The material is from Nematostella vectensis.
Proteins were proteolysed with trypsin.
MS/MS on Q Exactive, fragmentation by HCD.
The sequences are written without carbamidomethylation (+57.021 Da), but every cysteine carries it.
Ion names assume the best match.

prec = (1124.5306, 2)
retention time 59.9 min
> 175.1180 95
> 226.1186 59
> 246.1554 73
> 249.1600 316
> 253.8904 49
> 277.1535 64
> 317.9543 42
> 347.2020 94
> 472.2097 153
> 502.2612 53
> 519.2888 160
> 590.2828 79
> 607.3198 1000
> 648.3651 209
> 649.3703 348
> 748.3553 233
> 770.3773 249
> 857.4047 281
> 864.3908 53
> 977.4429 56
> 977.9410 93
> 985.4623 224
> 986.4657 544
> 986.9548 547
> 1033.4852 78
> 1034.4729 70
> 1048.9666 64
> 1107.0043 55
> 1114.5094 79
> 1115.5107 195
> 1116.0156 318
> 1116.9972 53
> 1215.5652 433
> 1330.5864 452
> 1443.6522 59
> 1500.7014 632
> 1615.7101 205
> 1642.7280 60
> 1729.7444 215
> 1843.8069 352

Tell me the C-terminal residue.
R, arginine.

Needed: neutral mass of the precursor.
2247.047 Da, calculated as (m/z − 1.00728) × 2.

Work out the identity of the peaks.
175.1180 = y1 +R, 246.1554 = y2 +A, 347.2020 = y3 +T, 607.3198 = y5 +PY, 770.3773 = y6 +Y, 857.4047 = y7 +S, 985.4623 = y8 +Q, 1114.5094 = y9 +E, 1215.5652 = y10 +T, 1330.5864 = y11 +D, 1443.6522 = y12 +I, 1500.7014 = y13 +G, 1615.7101 = y14 +D, 1729.7444 = y15 +N, 1843.8069 = y16 +N, 986.4657 = y17 2+ +K, 277.1535 = b2 +YI, 519.2888 = b4 +KN, 748.3553 = b6 +ND, 1033.4852 = b9 +GID, 590.2828 = y5-NH3, 977.4429 = y17-H2O 2+, 977.9410 = y17-NH3 2+, 1034.4729 = y18-NH3 2+, 502.2612 = b4-NH3, 249.1600 = a2, 1115.5107 = precursor-H2O 2+, 1116.0156 = precursor-NH3 2+, 472.2097 = KNND internal

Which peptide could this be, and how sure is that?
YIKNNDGIDTEQSYPYTAR
Assignment confidence: very high, 99%

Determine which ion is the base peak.
Ion: y5. m/z: 607.3198. Corresponds to the last 5 residues (PYTAR), charge 1+.

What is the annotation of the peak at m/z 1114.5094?
The ion at m/z 1114.5094 is y9, corresponding to the last 9 residues (EQSYPYTAR), charge 1+.

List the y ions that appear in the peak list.
y1, y2, y3, y5, y6, y7, y8, y9, y10, y11, y12, y13, y14, y15, y16 and y17.

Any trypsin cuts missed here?
1: after K3.